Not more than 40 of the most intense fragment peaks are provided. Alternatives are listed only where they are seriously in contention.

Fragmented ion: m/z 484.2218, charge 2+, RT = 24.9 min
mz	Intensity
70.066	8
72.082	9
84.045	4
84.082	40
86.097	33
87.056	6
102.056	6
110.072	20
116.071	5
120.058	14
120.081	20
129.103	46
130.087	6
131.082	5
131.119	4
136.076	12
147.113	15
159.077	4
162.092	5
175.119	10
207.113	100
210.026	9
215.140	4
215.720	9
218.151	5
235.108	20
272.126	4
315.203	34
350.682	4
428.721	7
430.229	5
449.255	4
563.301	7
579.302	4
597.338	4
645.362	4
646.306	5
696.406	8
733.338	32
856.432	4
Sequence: SFSSEDPAK
Posterior probability: 99%
PTMs: none
Chemical formula: C41H62N10O17
Monoisotopic mass: 966.4294 Da
Matched intensity: 64%
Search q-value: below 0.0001
Species: Ectocarpus siliculosus
Measured neutral mass: 966.429 Da
Residues whose order the peaks leave open: S1-F2, S4-E5
Assignments: a2 = 207.11; y1-H2O = 129.10; Imm-K-NH3 = 84.08; y3 = 315.20; y7 = 733.34; Imm-F = 120.08; b2 = 235.11; y1 = 147.11; Imm-P = 70.07; y1-NH3 = 130.09; Imm-E = 102.06; y6 = 646.31; y4 = 430.23; y2 = 218.15; Imm-E-H2O = 84.05

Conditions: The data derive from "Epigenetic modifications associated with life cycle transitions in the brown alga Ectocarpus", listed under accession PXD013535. The sample was obtained from Ectocarpus siliculosus. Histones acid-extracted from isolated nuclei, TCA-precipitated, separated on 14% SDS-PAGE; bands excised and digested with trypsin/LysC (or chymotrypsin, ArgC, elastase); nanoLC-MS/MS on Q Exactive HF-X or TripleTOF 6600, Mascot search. Experimental condition: strain: Ec32; material: histones from isolated nuclei; extract: acid-extracted histones, SDS-PAGE gel band, protease digest. Protein digestion was performed with trypsin. Fragmentation by HCD; spectra measured on Q Exactive HF-X.